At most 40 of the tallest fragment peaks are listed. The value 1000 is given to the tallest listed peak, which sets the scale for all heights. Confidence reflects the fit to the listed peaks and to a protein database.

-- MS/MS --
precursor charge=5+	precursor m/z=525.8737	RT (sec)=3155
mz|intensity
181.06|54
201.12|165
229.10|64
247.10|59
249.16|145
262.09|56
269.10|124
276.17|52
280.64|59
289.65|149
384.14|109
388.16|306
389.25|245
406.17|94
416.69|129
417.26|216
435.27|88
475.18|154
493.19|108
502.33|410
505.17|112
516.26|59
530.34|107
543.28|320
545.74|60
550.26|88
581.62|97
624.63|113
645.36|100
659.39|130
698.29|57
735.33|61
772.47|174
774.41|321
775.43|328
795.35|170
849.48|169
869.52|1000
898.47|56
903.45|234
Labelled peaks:
y2 276.17
y3 389.25
y4 502.33
y7 772.47
y8 869.52
y8(2+) 435.27
b2 269.10
b3 406.17
b4 493.19
b4(2+) 247.10
b6 735.33
b7(2+) 416.69
b3-18 388.16
b4-18 475.18
internal SL 201.12
internal PYAHND 698.29
Possible peptides:
#1 HMHSLEPPYAHNDVKPGNVLLTR (confidence 90%)
Mods: none | Molecular formula: C116H181N35O33S | Bond coverage: 10 of 22 | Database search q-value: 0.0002 | Precursor neutral mass: 2624.332 Da | Order taken from the database: H1-M2, L5-E6, P8-K15, G17-V19, T22-R23

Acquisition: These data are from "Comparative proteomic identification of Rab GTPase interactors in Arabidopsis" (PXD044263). organism=Arabidopsis thaliana. Conditions of this sample: strain: Col-0; material: roots; treatment: naphthyl acetic acid; dose: 5 µM; time: 3 days after treatment (17 days growth); medium: 0.3x Murashige and Skoog, 1% sucrose, liquid; extract: anti-GFP co-immunoprecipitation of crosslinked microsomes. Proteolysis: trypsin. Data were collected on Q Exactive.